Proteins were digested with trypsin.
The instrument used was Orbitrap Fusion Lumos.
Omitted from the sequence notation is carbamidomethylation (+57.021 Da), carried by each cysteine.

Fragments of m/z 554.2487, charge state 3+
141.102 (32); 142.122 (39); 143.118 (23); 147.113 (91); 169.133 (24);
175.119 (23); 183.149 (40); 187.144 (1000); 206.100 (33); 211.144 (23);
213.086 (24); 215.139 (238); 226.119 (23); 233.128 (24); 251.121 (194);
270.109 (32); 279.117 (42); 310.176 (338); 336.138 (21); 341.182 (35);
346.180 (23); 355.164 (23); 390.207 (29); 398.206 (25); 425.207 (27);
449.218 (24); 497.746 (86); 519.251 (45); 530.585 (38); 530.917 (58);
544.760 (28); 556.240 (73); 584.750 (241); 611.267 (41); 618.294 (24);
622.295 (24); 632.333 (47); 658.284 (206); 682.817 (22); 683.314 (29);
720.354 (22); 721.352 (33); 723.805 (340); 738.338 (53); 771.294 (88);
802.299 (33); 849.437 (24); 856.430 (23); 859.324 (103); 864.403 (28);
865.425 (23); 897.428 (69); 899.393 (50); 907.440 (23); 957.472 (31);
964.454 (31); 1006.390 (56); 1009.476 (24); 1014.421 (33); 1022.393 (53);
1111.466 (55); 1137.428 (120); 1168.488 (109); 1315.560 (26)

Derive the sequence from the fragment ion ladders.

Precursor neutral mass is 1659.724 Da (m/z 554.2487, charge state 3+).

Start at 19.018 (water plus a proton) and follow the y series from the C-terminus:
y1 147.113: +128.095 = K
y2 310.176: +163.063 = Y
y3 425.207: +115.031 = D
y? 611.267: +186.060 = a gap (could be W, or A + D, or E + G, in either order)
y? 771.294: +160.027 = C(+57.02)
y? 899.393: +128.099 = K
y? 1014.421: +115.028 = D
y? 1111.466: +97.045 = P
y? 1168.488: +57.022 = G
y? 1315.560: +147.072 = F
Difference between MH+ and the last y ion: 345.17 = residues not identified by this step

For the b series, read from the N-terminus and start from a proton (1.007):
b2 215.139: +214.132 = a gap (could be L/I + T, in either order)
b3 346.180: +131.041 = M

Putting the steps together: <214.132>MFGPDKC<186.060>DYK. This is not a full sequence.

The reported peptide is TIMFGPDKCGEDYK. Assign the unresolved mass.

The gap of 214.132 is TI, calculated 214.132.
The gap of 186.060 is GE, calculated 186.064.
Whole peptide: calculated 1659.727 Da, measured 1659.724.

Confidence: firm
Interpreted peaks: 147.11 -> y1+; 187.14 -> a2+; 213.09 -> int. PD; 215.14 -> b2+; 251.12 -> int. MF-CO; 270.11 -> int. GPD; 279.12 -> int. MF; 310.18 -> y2+; 336.14 -> int. MFG; 341.18 -> int. PDK; 346.18 -> b3+; 398.21 -> int. GPDK; 425.21 -> y3+; 556.24 -> y9++; 584.75 -> y10++; 611.27 -> y5+; 658.28 -> y11++; 723.81 -> y12++; 771.29 -> y6+; 899.39 -> y7+; 1014.42 -> y8+; 1111.47 -> y9+; 1168.49 -> y10+; 1315.56 -> y11+